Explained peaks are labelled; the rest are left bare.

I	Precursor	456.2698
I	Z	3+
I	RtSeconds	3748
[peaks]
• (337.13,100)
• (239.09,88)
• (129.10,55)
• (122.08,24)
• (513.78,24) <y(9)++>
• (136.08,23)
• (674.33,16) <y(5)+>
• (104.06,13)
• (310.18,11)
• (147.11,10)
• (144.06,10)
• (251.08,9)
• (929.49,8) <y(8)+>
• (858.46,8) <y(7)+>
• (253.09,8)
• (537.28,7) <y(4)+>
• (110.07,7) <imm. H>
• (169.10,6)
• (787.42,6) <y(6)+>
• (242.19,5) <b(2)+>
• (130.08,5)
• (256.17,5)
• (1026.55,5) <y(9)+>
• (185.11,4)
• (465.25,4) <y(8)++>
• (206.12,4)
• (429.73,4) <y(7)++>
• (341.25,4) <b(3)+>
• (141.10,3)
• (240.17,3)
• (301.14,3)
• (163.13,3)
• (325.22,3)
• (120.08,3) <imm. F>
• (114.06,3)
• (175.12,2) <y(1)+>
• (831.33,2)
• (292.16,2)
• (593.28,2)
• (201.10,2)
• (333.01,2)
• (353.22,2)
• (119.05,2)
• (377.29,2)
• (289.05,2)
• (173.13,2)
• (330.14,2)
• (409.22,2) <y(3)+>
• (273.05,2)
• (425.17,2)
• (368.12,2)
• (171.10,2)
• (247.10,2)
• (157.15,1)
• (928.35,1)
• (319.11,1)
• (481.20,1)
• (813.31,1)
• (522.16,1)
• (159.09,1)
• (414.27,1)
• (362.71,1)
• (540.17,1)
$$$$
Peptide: IKVPAAIHQFSR (very high)
Modified residues: none | Formula: C63H103N19O15 | Calculated monoisotopic mass: 1365.7881 Da | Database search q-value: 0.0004 | Residues whose order the peaks leave open: I1-K2, F10-S11

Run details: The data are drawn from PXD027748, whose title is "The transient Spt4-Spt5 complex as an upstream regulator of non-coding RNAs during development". Taxon: Paramecium tetraurelia. Recorded for this sample: material: whole-cell extract; time: beginning of sexual cycle (meiosis); medium: WGP medium, then starved; extract: anti-FLAG immunoprecipitate. Digestion enzyme: trypsin. Acquisition instrument: Q Exactive.